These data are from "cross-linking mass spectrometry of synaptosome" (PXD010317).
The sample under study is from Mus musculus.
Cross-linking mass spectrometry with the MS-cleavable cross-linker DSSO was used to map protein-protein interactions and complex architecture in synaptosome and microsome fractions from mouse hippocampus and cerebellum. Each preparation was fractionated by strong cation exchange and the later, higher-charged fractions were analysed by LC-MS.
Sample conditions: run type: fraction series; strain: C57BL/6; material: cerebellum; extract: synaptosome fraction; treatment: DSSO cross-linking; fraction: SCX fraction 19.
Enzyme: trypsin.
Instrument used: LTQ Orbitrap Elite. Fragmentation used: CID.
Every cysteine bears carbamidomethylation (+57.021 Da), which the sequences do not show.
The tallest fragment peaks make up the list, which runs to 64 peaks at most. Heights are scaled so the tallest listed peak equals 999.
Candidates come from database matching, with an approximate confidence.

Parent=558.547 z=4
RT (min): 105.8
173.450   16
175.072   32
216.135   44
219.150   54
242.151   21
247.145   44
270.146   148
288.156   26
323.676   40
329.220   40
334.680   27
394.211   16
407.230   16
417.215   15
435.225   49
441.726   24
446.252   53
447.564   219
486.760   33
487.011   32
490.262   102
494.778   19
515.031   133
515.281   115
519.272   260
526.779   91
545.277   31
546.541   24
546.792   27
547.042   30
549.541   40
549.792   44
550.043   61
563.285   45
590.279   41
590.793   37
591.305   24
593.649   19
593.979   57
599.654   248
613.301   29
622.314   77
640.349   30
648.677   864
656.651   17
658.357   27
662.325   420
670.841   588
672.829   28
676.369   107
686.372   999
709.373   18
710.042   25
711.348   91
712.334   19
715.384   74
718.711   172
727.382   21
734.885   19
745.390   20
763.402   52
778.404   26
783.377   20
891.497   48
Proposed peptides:
* SSIFQISKPPLQSGDWERR (prob. 0.99)
Mods: none
Molecular formula: C99H155N29O30
Calculated mass: 2230.1495 Da
Explained intensity: 81%
Bonds covered: 10 of 18
Taxon: Mus musculus
Peak labels: 323.68 (y4^2), 622.31 (y10^2), 670.84 (y11^2 +P), 447.56 (y11^3), 734.89 (y12^2 +K), 490.26 (y12^3), 778.40 (y13^2 +S), 519.27 (y13^3), 599.65 (y15^3 +QI), 648.68 (y16^3 +F), 486.76 (y16^4), 686.37 (y17^3 +I), 515.03 (y17^4), 715.38 (y18^3 +S), 175.07 (b2 +SS), 288.16 (b3 +I), 435.23 (b4 +F), 563.29 (b5 +Q), 676.37 (b6 +I), 763.40 (b7 +S), 891.50 (b8 +K), 446.25 (b8^2), 494.78 (b9^2 +P), 662.33 (y11-NH3^2), 270.15 (b3-H2O), 417.22 (b4-H2O), 545.28 (b5-H2O), 658.36 (b6-H2O), 745.39 (b7-H2O), 407.23 (a4), 216.14 (int SK), 242.15 (int QI), 329.22 (int ISK), 487.01 (y16^4+i), 515.28 (y17^4+i)